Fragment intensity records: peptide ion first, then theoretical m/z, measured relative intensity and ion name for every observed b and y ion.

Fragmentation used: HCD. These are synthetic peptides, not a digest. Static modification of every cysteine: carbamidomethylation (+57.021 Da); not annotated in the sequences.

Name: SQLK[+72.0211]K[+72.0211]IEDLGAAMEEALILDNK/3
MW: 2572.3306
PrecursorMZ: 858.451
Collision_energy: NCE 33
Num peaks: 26
147.113 624 y(1)
216.098 414 b(2)
261.156 622 y(2)
329.182 203 b(3)
376.183 632 y(3)
489.267 999 y(4)
529.298 432 b(4)
543.787 135 b(8)^2
600.330 166 b(9)^2
602.351 505 y(5)
628.840 383 b(10)^2
664.359 160 b(11)^2
699.877 123 b(12)^2
715.435 313 y(6)
729.414 568 b(5)
786.472 280 y(7)
842.498 534 b(6)
915.515 412 y(8)
971.541 113 b(7)
1044.557 531 y(9)
1086.568 455 b(8)
1175.598 423 y(10)
1199.652 85 b(9)
1246.635 346 y(11)
1327.710 85 b(11)
1374.693 239 y(13)

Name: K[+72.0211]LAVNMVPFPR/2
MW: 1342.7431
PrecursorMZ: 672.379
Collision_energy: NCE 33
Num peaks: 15
175.119 26 y(1)
272.172 84 y(2)
314.207 236 b(2)
385.245 495 b(3)
419.240 22 y(3)
484.313 27 b(4)
516.293 462 y(4)
598.356 8 b(5)
615.361 147 y(5)
729.396 34 b(6)
746.402 136 y(6)
860.445 533 y(7)
959.513 412 y(8)
1030.550 999 y(9)
1143.634 165 y(10)

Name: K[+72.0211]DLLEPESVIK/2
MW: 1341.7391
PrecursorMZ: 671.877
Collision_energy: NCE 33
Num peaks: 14
147.113 198 y(1)
260.197 114 y(2)
316.150 900 b(2)
336.700 26 y(6)^2
359.265 33 y(3)
429.234 841 b(3)
446.297 163 y(4)
542.318 78 b(4)
672.393 999 y(6)
768.414 66 b(6)
801.435 485 y(7)
914.519 433 y(8)
1027.603 389 y(9)
1142.630 258 y(10)

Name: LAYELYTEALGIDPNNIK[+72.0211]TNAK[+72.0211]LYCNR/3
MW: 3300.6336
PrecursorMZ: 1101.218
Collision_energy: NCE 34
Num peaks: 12
175.119 917 y(1)
185.128 278 b(2)
289.162 380 y(2)
348.192 243 b(3)
477.234 999 b(4)
590.318 193 b(5)
753.382 228 b(6)
983.472 155 b(8)
1054.509 311 b(9)
1167.593 145 b(10)
1224.615 148 b(11)
1337.699 119 b(12)

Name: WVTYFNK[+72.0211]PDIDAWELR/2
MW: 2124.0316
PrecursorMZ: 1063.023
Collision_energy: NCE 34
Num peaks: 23
175.119 93 y(1)
286.155 153 b(2)
288.203 134 y(2)
387.203 110 b(3)
417.246 45 y(3)
550.266 6 b(4)
557.780 6 y(9)^2
603.325 42 y(4)
657.838 15 y(10)^2
674.362 372 y(5)
697.334 12 b(5)
726.346 46 b(11)^2
789.389 82 y(6)
811.377 10 b(6)
902.473 265 y(7)
1011.493 20 b(7)
1017.500 56 y(8)
1114.553 999 y(9)
1314.669 155 y(10)
1428.712 243 y(11)
1575.780 178 y(12)
1738.844 62 y(13)
1839.891 66 y(14)

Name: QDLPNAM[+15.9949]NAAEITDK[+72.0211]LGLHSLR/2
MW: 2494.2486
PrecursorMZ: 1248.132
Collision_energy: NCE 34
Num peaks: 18
175.119 328 y(1)
244.093 397 b(2)
288.203 74 y(2)
357.177 242 b(3)
375.235 322 y(3)
512.294 408 y(4)
625.378 136 y(5)
682.399 591 y(6)
795.484 326 y(7)
995.600 999 y(8)
1070.047 123 y(19)^2
1110.627 317 y(9)
1211.674 629 y(10)
1324.758 567 y(11)
1453.801 532 y(12)
1524.838 723 y(13)
1595.875 362 y(14)
1709.918 213 y(15)

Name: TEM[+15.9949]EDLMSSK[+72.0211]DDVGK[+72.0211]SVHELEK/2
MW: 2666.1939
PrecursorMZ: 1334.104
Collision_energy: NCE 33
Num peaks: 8
147.113 223 y(1)
231.098 369 b(2)
622.202 307 b(5)
655.341 999 y(5)
841.441 294 y(7)
1098.579 870 y(9)
1197.647 343 y(10)
1427.701 247 y(12)

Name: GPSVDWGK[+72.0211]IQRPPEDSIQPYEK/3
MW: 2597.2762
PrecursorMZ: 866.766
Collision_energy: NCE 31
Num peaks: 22
147.113 176 y(1)
155.081 865 b(2)
242.114 218 b(3)
276.155 217 y(2)
341.182 28 b(4)
439.219 247 y(3)
456.209 104 b(5)
536.271 999 y(4)
642.288 9 b(6)
664.330 163 y(5)
729.865 49 y(12)^2
777.414 5 y(6)
793.894 24 y(13)^2
864.446 59 y(7)
911.442 9 b(16)^2
950.494 26 y(15)^2
967.984 18 b(17)^2
979.005 119 y(16)^2
1072.045 71 y(17)^2
1129.558 169 y(18)^2
1140.568 37 b(10)
1302.621 69 y(11)

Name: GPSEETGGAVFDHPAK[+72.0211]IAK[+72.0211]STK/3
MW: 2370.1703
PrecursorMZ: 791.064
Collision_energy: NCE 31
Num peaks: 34
147.113 339 y(1)
155.081 999 b(2)
242.114 685 b(3)
248.160 299 y(2)
335.193 371 y(3)
371.156 280 b(4)
500.199 110 b(5)
535.309 175 y(4)
544.322 183 y(9)^2
601.246 47 b(6)
606.346 333 y(5)
612.851 165 y(10)^2
670.364 97 y(11)^2
691.305 63 b(14)^2
715.289 30 b(8)
743.899 278 y(12)^2
793.433 259 y(13)^2
828.951 27 y(14)^2
857.462 292 y(15)^2
885.973 760 y(16)^2
919.546 114 y(7)
936.497 776 y(17)^2
990.583 26 y(8)
1001.018 440 y(18)^2
1065.539 357 y(19)^2
1087.636 708 y(9)
1109.055 175 y(20)^2
1147.490 17 b(12)
1224.695 214 y(10)
1284.549 66 b(13)
1339.722 112 y(11)
1486.790 144 y(12)
1713.917 34 y(15)
1770.938 70 y(16)

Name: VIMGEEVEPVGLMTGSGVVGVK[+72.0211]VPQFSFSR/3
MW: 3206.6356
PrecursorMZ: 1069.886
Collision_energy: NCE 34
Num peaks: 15
175.119 188 y(1)
213.160 115 b(2)
530.264 40 b(5)
643.320 99 y(5)
659.307 75 b(6)
758.375 65 b(7)
868.431 999 y(7)
887.418 142 b(8)
967.500 322 y(8)
1140.561 53 b(11)
1167.616 366 y(9)
1253.645 67 b(12)
1266.684 124 y(10)
1323.706 537 y(11)
1422.774 145 y(12)

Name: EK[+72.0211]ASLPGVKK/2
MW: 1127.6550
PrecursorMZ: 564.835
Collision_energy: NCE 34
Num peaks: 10
147.113 529 y(1)
275.208 295 y(2)
330.166 165 b(2)
400.255 124 y(8)^2
401.203 126 b(3)
488.235 152 b(4)
528.350 939 y(5)
641.434 110 y(6)
728.466 369 y(7)
799.504 999 y(8)

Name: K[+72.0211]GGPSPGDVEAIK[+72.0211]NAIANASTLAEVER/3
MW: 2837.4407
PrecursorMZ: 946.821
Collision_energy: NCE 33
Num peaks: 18
175.119 874 y(1)
258.145 268 b(2)
315.166 763 b(3)
403.230 200 y(3)
499.251 126 b(5)
532.273 147 y(4)
534.254 139 b(11)^2
603.310 193 y(5)
716.394 235 y(6)
768.352 188 b(8)
783.394 486 b(15)^2
817.441 152 y(7)
904.473 466 y(8)
975.511 391 y(9)
1089.553 553 y(10)
1160.591 999 y(11)
1180.584 390 b(12)
1273.675 395 y(12)

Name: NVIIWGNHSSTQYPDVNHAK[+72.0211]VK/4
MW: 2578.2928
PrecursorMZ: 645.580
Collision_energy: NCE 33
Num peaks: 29
147.113 139 y(1)
214.119 755 b(2)
246.181 82 y(2)
327.203 331 b(3)
327.700 66 y(5)^2
384.722 59 y(6)^2
434.256 100 y(7)^2
440.287 32 b(4)
446.297 82 y(3)
517.334 202 y(4)
540.296 727 y(9)^2
594.964 38 y(15)^3
621.828 143 y(10)^2
651.985 72 y(17)^3
654.393 136 y(5)
714.012 154 y(18)^3
751.706 154 y(19)^3
768.436 180 y(6)
779.897 39 y(13)^2
789.401 37 y(20)^3
823.413 61 y(14)^2
867.505 130 y(7)
891.942 56 y(15)^2
977.474 97 y(17)^2
982.532 179 y(8)
1070.514 119 y(18)^2
1079.584 999 y(9)
1127.056 38 y(19)^2
1242.648 176 y(10)

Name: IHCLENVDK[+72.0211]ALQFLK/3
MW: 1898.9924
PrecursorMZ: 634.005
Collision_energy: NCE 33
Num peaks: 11
147.113 644 y(1)
251.150 434 b(2)
260.197 195 y(2)
262.636 110 b(4)^2
407.265 514 y(3)
460.284 85 y(7)^2
535.324 369 y(4)
648.408 696 y(5)
719.445 999 y(6)
919.561 479 y(7)
1034.588 599 y(8)